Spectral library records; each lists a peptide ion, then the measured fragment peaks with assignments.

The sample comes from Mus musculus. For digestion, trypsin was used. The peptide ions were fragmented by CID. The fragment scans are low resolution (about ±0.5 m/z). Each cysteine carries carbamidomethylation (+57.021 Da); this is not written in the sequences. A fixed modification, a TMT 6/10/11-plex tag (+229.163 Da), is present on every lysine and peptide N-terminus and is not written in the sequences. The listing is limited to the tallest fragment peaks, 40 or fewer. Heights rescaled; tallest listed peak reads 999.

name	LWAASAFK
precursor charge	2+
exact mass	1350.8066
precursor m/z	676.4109
Product m/z & Height & annotation \\
230.10 & 125 &  \\
315.25 & 58 & a1 \\
343.17 & 183 & b1 \\
376.23 & 167 & y1 \\
474.24 & 89 &  \\
523.28 & 111 & y2 \\
529.24 & 213 & b2 \\
594.29 & 86 & y3 \\
596.64 & 89 &  \\
600.14 & 178 & b3 \\
618.54 & 91 &  \\
641.28 & 189 &  \\
643.34 & 145 &  \\
648.12 & 69 &  \\
650.61 & 63 &  \\
651.46 & 125 &  \\
655.23 & 195 &  \\
658.33 & 109 &  \\
659.25 & 77 &  \\
661.27 & 102 &  \\
667.07 & 129 & parent-H2O 2+ \\
670.25 & 85 &  \\
671.15 & 119 & b4 \\
681.21 & 147 & y4 \\
745.22 & 999 &  \\
752.31 & 199 & y5 \\
758.28 & 92 & b5 \\
761.03 & 74 &  \\
777.34 & 206 &  \\
800.16 & 154 &  \\
814.07 & 314 &  \\
823.22 & 199 & y6 \\
829.18 & 84 & b6 \\
976.28 & 55 & b7 \\
1009.47 & 432 & y7 \\
1122.43 & 56 &  \\
1193.43 & 64 &  \\
1194.38 & 107 &  \\
1196.33 & 58 &  \\
1197.32 & 77 &  \\
Estimated confidence: secure

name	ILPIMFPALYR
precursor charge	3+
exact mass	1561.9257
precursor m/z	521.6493
Product m/z & Height & annotation \\
277.28 & 75 &  \\
310.15 & 390 & y5 2+ \\
310.76 & 47 &  \\
319.73 & 27 &  \\
338.14 & 51 & y2 \\
383.76 & 355 & y6 2+ \\
399.18 & 277 & b5 2+ \\
399.92 & 28 &  \\
429.69 & 26 &  \\
430.58 & 26 &  \\
449.19 & 174 & y7 2+ \\
451.15 & 27 & y3 \\
456.38 & 44 & b2 \\
457.18 & 33 &  \\
472.79 & 999 & b6 2+ \\
473.87 & 16 &  \\
476.00 & 16 &  \\
486.86 & 19 &  \\
493.07 & 23 &  \\
503.93 & 34 &  \\
505.78 & 21 & y8 2+ \\
507.65 & 41 &  \\
511.89 & 17 &  \\
512.64 & 68 &  \\
513.61 & 29 &  \\
556.69 & 34 & b8 2+ \\
613.29 & 60 & b9 2+ \\
613.98 & 37 &  \\
619.24 & 860 & y5 \\
620.23 & 113 & y5 isotope \\
666.34 & 235 & b4 \\
667.37 & 35 & b4 isotope \\
766.21 & 179 & y6 \\
767.34 & 38 & y6 isotope \\
797.33 & 449 & b5 \\
798.37 & 75 & b5 isotope \\
897.21 & 59 & y7 \\
898.24 & 23 & y7 isotope \\
944.35 & 168 & b6 \\
945.44 & 43 & b6 isotope \\
Estimated confidence: secure

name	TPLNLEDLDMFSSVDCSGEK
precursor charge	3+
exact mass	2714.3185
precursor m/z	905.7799
Product m/z & Height & annotation \\
376.34 & 173 & y1 \\
505.25 & 74 & y2 \\
562.20 & 156 & y3 \\
563.25 & 115 &  \\
621.00 & 100 & b9 2+ \\
649.38 & 153 & y4 \\
686.18 & 180 & b10 2+ \\
686.83 & 114 &  \\
760.07 & 478 & b11 2+ \\
803.63 & 321 & b12 2+ \\
809.20 & 65 & y5 \\
829.13 & 135 &  \\
837.66 & 94 & b13-H2O 2+ \\
838.42 & 70 &  \\
863.75 & 58 &  \\
869.71 & 108 &  \\
871.30 & 51 &  \\
878.24 & 84 &  \\
879.70 & 782 &  \\
887.59 & 999 & b14-H2O 2+ \\
889.03 & 62 &  \\
893.97 & 192 &  \\
897.04 & 60 &  \\
924.25 & 454 & y6 \\
925.48 & 218 &  \\
954.04 & 61 & b15 2+ \\
1023.24 & 70 & y7 \\
1032.22 & 94 &  \\
1110.23 & 68 & y8 \\
1125.41 & 76 & b8 \\
1126.60 & 80 &  \\
1161.69 & 52 &  \\
1171.03 & 62 &  \\
1197.32 & 86 & y9 \\
1198.34 & 62 & y9 isotope \\
1240.56 & 61 & b9 \\
1241.41 & 53 & b9 isotope \\
1372.53 & 67 &  \\
1518.56 & 66 & b11 \\
1519.61 & 80 &  \\
Estimated confidence: secure

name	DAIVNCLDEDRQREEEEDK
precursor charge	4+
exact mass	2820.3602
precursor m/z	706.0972
Product m/z & Height & annotation \\
376.25 & 211 & y1 \\
483.42 & 660 & y9 3+ \\
491.25 & 135 & y2 \\
521.75 & 151 & y10 3+ \\
529.23 & 124 & b3 \\
534.25 & 105 &  \\
558.92 & 70 &  \\
564.85 & 604 & y11 3+ \\
603.19 & 70 &  \\
606.11 & 83 &  \\
620.25 & 95 & y3 \\
628.40 & 137 & b4 \\
648.82 & 137 & b14 3+ \\
663.30 & 150 &  \\
671.22 & 263 &  \\
676.40 & 114 &  \\
678.12 & 105 &  \\
683.44 & 204 &  \\
684.98 & 73 &  \\
686.44 & 83 &  \\
688.42 & 97 &  \\
689.29 & 96 &  \\
691.72 & 262 & b15 3+ \\
694.07 & 76 & y14 3+ \\
697.35 & 179 &  \\
701.88 & 115 & parent-H2O 4+ \\
734.76 & 191 & b16 3+ \\
749.28 & 92 & y4 \\
777.81 & 135 & b17 3+ \\
816.23 & 660 & b18 3+ \\
822.03 & 137 &  \\
826.53 & 164 & y18 3+ \\
864.87 & 83 &  \\
883.00 & 108 &  \\
883.87 & 84 &  \\
889.27 & 999 &  \\
895.38 & 105 & y12-NH3 2+ or y12-H2O 2+ \\
1130.38 & 123 & b8 \\
1131.40 & 94 & b8 isotope \\
1374.47 & 97 & b10 \\
Estimated confidence: secure

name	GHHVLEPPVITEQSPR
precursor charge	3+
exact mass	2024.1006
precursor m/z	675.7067
Product m/z & Height & annotation \\
281.15 & 41 & b3 2+ \\
316.84 & 38 &  \\
330.76 & 141 & b4 2+ \\
373.19 & 14 &  \\
375.12 & 17 &  \\
387.35 & 97 & b5 2+ \\
424.16 & 35 & b2 \\
442.84 & 14 &  \\
451.78 & 354 & b6 2+ \\
452.72 & 23 &  \\
487.12 & 16 &  \\
500.10 & 44 & b7 2+ \\
500.77 & 38 &  \\
561.15 & 22 & b3 \\
562.45 & 999 & y10 2+ \\
598.44 & 35 & b9 2+ \\
626.97 & 12 &  \\
643.12 & 16 &  \\
655.01 & 56 & b10 2+ \\
660.12 & 37 & b4 \\
661.18 & 19 & b4 isotope \\
669.86 & 53 &  \\
717.06 & 33 & y6 \\
770.11 & 12 &  \\
773.13 & 30 & b5 \\
773.98 & 12 & b5 isotope \\
801.39 & 13 &  \\
830.23 & 18 & y7 \\
834.06 & 13 &  \\
902.31 & 288 & b6 \\
903.31 & 118 & b6 isotope \\
904.30 & 14 &  \\
1026.18 & 26 & y9 \\
1027.16 & 30 &  \\
1123.35 & 124 & y10 \\
1124.39 & 80 & y10 isotope \\
1252.42 & 18 & y11 \\
1253.30 & 15 & y11 isotope \\
1365.42 & 27 & y12 \\
1366.37 & 27 & y12 isotope \\
Estimated confidence: secure